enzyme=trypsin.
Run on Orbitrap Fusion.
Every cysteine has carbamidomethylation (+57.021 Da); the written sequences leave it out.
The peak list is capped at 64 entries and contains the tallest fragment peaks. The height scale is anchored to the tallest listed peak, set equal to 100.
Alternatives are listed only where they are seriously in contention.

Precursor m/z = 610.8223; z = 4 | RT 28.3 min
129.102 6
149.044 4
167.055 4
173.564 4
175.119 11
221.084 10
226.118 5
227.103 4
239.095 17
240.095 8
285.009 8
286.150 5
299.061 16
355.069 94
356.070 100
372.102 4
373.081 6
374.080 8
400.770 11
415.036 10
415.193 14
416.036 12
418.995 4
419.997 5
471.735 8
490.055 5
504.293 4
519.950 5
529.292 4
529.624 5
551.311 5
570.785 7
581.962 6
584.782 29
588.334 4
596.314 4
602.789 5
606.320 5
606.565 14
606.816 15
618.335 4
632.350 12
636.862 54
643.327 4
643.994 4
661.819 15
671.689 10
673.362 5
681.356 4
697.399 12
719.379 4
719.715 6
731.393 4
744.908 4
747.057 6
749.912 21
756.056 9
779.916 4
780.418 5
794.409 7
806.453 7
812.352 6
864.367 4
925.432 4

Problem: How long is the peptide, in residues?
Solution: Residues: 21.

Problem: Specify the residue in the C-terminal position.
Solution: Arginine [R].

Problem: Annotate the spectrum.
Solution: 175.119 y1 | 286.150 b2 | 415.193 b3 | 471.735 b7^2+ | 551.311 y10-NH3^2+ | 581.962 b15^3+ | 584.782 b9^2+ | 588.334 y11^2+ | 606.320 prec-H2O^4+ | 606.565 prec-NH3^4+ | 606.816 prec-NH3^4+ 13C | 636.862 y12^2+ | 643.327 b17^3+ | 661.819 b11^2+ | 697.399 y6 | 749.912 y14^2+ | 756.056 b20^3+ | 806.453 y15^2+ | 812.352 b6-NH3 | 925.432 b7-NH3

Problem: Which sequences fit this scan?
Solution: REEREEIPEPGPPARPSIPQR
P(correct): 0.99
Close rivals: none close

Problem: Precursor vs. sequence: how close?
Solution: Theory gives m/z 610.8227; the error is then -0.7 ppm.

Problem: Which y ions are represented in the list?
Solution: y1, y6, y11, y12, y14 and y15.

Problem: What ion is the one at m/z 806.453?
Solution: mz=806.453; ion=y15^2+; description=the last 15 residues (IPEPGPPARPSIPQR), charge 2+